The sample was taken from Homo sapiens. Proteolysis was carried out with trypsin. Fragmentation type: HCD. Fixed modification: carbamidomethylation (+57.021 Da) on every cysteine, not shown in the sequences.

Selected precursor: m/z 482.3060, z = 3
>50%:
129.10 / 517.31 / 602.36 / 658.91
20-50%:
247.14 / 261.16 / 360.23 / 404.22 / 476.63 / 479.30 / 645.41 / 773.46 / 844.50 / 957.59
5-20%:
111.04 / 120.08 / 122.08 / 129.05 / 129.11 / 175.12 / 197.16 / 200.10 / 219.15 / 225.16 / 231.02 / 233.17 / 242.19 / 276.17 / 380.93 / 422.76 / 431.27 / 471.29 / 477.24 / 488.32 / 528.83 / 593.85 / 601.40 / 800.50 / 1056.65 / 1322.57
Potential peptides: {"KLFVIAQKIQTR": "99%"}
Formula: C67H117N19O16; Monoisotopic mass: 1443.8926 Da; Precursor mass error: +2.5 ppm; Backbone bonds with an ion: 11 of 11; Protein's organism: Homo sapiens; Precursor neutral mass: 1443.896 Da
Annotation: 602.36 y10^2, 517.31 y4, 658.91 y11^2, 479.30 y8^2, 476.63 p-NH3^3, 844.50 y7, 645.41 y5, 404.22 y3, 957.59 y8, 261.16 int LF, 773.46 y6, 360.23 int LFV, 247.14 int FV, 471.29 b4-NH3, 219.15 int FV-CO, 528.83 y9^2, 601.40 b5, 120.08 F immonium, 422.76 y7^2, 276.17 y2, 1056.65 y9, 431.27 int FVIA, 488.32 b4, 175.12 y1, 233.17 int LF-CO, 225.16 b2-NH3, 593.85 y10-NH3^2, 800.50 b7, 242.19 b2, 200.10 int AQ